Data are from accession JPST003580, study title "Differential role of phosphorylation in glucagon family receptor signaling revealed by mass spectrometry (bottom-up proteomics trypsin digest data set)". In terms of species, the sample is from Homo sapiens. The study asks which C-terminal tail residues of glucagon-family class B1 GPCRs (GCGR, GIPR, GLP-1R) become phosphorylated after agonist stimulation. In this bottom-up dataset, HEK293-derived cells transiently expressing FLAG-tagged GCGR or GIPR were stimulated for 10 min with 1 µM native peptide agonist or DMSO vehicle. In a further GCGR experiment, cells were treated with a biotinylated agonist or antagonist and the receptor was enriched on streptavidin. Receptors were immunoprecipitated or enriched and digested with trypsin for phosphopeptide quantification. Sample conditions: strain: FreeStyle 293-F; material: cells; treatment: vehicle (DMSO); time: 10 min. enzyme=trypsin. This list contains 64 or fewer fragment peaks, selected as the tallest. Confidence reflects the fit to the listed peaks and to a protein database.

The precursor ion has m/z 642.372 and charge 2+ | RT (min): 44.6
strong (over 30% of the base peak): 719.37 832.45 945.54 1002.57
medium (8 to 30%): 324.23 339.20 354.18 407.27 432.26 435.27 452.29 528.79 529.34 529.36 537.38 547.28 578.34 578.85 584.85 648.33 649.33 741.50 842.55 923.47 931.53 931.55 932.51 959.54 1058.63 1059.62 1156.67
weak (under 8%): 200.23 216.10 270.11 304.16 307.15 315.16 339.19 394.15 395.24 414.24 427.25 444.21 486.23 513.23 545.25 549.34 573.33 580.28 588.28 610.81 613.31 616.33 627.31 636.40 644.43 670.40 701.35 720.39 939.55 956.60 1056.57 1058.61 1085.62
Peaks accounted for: 432.26: y4; 547.28: y5; 648.33: y6; 719.37: y7; 832.45: y8; 945.54: y9; 1058.63: y10; 578.34: y11(2+); 339.20: b3; 452.29: b4; 636.40: b6; 701.35: y7-H2O; 324.23: int(PIL); 578.85: y11(2+) M+1
Peptide: (cam)-APILIATDVASR (85%) or another sequence or form (15%)
Mods: carbamidomethylation on the N-terminus
Bond coverage: 8 of 11
Neutral mass: 1282.729 Da
Residues whose order the peaks leave open: V9-R12